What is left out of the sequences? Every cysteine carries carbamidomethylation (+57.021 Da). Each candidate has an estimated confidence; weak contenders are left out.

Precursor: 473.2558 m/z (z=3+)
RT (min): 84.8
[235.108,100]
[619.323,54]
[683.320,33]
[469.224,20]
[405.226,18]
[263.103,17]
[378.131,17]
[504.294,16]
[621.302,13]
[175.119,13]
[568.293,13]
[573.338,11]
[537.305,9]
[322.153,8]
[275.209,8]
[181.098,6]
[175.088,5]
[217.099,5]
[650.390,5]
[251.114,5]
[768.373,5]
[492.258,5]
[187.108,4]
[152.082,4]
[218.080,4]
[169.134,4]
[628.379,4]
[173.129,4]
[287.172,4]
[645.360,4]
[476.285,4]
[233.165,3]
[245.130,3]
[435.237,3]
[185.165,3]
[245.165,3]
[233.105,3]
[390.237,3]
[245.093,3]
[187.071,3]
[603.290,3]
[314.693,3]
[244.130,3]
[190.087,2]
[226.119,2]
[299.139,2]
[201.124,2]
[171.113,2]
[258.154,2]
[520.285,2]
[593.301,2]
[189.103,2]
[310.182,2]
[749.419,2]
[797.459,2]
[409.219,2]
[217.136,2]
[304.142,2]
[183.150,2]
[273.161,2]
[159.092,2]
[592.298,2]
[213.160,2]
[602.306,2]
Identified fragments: 275.209 y2 +KK; 390.237 y3 +D; 537.305 y4 +F; 650.390 y5 +I; 797.459 y6 +F; 251.114 b2 +[Acetyl]-HA; 322.153 b3 +A; 435.237 b4 +L; 492.258 b5 +G; 621.302 b6 +E; 768.373 b7 +F; 187.108 y3-NH3++; 233.105 b2-H2O; 304.142 b3-H2O; 603.290 b6-H2O; 152.082 a1
Possible identities:
1. [Acetyl]-HAALGEFIFDKK	high, 85%
2. something unlisted	very low, 15%
Mods: acetylation on the N-terminus
Formula: C67H100N16O18
Monoisotopic mass: 1416.7402 Da
Error: +3.8 ppm
Matched intensity: 16%
Bond coverage: 9 of 11
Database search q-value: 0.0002
Measured neutral mass: 1416.746 Da
Stretches of unproven order: H1-A2

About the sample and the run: Material from Bombyx mori was analysed. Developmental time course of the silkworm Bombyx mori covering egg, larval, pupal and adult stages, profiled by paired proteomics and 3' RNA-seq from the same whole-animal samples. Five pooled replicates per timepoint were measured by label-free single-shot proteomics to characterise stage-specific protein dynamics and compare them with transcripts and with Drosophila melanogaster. Sample details: material: whole animal; time: pupa, day 3 post-pupation; stage: pupa. The proteins had been digested by trypsin. Fragmentation: HCD; instrument: Orbitrap Exploris 480.